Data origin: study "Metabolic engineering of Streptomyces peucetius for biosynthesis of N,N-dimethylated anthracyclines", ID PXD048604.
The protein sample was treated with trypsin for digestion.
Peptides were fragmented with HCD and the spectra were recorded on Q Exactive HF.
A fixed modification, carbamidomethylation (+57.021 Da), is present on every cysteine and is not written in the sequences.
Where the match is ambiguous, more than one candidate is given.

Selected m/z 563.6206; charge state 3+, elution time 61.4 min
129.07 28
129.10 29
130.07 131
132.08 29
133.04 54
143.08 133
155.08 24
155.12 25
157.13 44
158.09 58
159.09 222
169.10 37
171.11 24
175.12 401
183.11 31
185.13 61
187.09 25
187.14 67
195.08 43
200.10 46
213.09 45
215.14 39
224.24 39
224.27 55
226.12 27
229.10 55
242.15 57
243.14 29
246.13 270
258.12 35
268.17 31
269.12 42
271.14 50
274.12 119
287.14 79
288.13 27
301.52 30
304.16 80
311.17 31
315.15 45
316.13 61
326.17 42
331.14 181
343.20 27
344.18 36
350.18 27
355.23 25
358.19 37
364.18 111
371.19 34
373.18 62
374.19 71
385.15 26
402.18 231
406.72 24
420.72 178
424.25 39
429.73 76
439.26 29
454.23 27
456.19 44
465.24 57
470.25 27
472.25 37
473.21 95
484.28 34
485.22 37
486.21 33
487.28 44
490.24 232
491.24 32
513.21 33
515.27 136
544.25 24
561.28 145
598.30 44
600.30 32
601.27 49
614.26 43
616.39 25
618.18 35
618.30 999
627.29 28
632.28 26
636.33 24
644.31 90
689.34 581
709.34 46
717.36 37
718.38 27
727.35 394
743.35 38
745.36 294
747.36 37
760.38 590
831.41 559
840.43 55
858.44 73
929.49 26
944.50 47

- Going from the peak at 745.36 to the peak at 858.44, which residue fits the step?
  Peak-to-peak difference 113.08; matches leucine or isoleucine (L/I), residue mass 113.08.

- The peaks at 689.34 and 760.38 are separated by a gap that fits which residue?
  They sit 71.04 apart, and that matches alanine (A) (residue mass 71.04).

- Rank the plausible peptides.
  CLGALETLAAAGAWER
ID confidence: 99%

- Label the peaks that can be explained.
  129.07 is GA internal; 133.04 is a1; 143.08 is AA internal; 157.13 is AL-28 internal; 158.09 is y1-17; 159.09 is W immonium; 171.11 is LG internal; 175.12 is y1; 185.13 is AL internal; 187.14 is TL-28 internal; 200.10 is AAG internal; 215.14 is TL internal; 242.15 is LGA internal; 243.14 is LE internal; 246.13 is a2; 258.12 is AW internal; 271.14 is AAAG internal; 274.12 is b2; 287.14 is y2-17; 288.13 is WE-28 internal; 304.16 is y2; 315.15 is GAW internal; 316.13 is WE internal; 326.17 is LET-18 internal; 331.14 is b3; 344.18 is LET internal; 355.23 is LGAL internal; 371.19 is GALE internal; 374.19 is a4; 402.18 is b4; 473.21 is y3-17; 490.24 is y3; 515.27 is b5; 544.25 is y4-17; 561.28 is y4; 601.27 is y5-17; 618.30 is y5; 644.31 is b6; 689.34 is y6; 717.36 is a7; 727.35 is b7-18; 743.35 is y7-17; 745.36 is b7; 760.38 is y7; 831.41 is y8; 840.43 is b8-18; 858.44 is b8; 944.50 is y9

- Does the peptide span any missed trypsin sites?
  No.

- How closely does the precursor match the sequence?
  The theoretical m/z is 563.6190, which gives an error of +2.8 ppm.

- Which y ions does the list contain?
  y1, y2, y3, y4, y5, y6, y7, y8 and y9.

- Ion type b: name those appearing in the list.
  b2, b3, b4, b5, b6, b7 and b8.